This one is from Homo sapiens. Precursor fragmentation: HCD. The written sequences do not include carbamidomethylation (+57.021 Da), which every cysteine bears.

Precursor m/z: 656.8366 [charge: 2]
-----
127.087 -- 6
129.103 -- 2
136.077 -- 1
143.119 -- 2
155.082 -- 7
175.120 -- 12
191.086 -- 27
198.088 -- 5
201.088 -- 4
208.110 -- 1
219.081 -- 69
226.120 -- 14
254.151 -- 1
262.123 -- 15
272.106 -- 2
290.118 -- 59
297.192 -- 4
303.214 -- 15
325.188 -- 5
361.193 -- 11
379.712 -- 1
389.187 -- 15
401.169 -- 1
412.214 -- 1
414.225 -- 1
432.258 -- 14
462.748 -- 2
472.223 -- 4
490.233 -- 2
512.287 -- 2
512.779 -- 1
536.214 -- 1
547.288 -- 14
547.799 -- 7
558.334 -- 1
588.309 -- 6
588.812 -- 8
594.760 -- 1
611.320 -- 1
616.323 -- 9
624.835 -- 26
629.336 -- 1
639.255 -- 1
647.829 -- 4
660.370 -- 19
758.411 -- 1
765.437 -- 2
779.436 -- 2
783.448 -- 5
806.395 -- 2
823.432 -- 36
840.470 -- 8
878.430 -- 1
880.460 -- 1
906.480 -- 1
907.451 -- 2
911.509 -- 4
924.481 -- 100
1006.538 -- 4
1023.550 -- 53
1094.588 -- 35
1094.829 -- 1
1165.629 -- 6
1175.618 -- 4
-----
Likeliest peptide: M(+15.99)AAVTYIDEKR (0.99)
Modified residues: oxidation on M1; Formula: C56H93N15O19S; Monoisotopic mass: 1311.6493 Da; Error: +7.1 ppm; Intensity explained: 85%; Bonds covered: 10 of 10; Taxon: Homo sapiens
Explained peaks:
* 136.077 = imm(Y)
* 155.082 = b2-64
* 175.120 = y1
* 191.086 = a2
* 219.081 = b2
* 226.120 = b3-64
* 262.123 = a3
* 272.106 = b3-18
* 290.118 = b3
* 303.214 = y2
* 325.188 = b4-64
* 361.193 = a4
* 389.187 = b4
* 432.258 = y3
* 462.748 = y7^2
* 472.223 = b5-18
* 490.233 = b5
* 547.288 = y4
* 547.799 = y9^2
* 624.835 = parent-64^2
* 647.829 = parent-18^2
* 660.370 = y5
* 823.432 = y6
* 907.451 = y7-17
* 924.481 = y7
* 1023.550 = y8
* 1094.588 = y9
* 1165.629 = y10